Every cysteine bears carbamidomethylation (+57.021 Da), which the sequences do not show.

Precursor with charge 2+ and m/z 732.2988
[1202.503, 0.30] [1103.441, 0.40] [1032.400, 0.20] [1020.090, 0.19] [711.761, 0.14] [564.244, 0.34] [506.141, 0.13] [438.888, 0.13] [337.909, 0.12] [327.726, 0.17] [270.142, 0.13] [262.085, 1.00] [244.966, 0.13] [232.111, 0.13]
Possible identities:
* TCVADESHAGCEK, probability 0.90
Molecular formula: C56H90N18O24S2 | Cleavages seen: 4 of 12 | Precursor neutral mass: 1462.583 Da | Order not shown by the fragments: T1-C2, D5-H8, A9-K13
Fragment ions:
[1202.503, 0.30] [y11] [1103.441, 0.40] [y10] [1032.400, 0.20] [y9] [1020.090, 0.19] [?] [711.761, 0.14] [?] [564.244, 0.34] [y5] [506.141, 0.13] [?] [438.888, 0.13] [?] [337.909, 0.12] [?] [327.726, 0.17] [?] [270.142, 0.13] [?] [262.085, 1.00] [b2] [244.966, 0.13] [?] [232.111, 0.13] [?]

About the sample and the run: The biological material was derived from Homo sapiens. The sample: strain: SupT1; material: virion RNA interactome capture eluate (oligo(dT) capture of purified viral particles). Protein digestion was performed with trypsin. MS instrument: Q Exactive. Processing: isotope clusters collapsed and converted to charge 1; other peaks left as measured.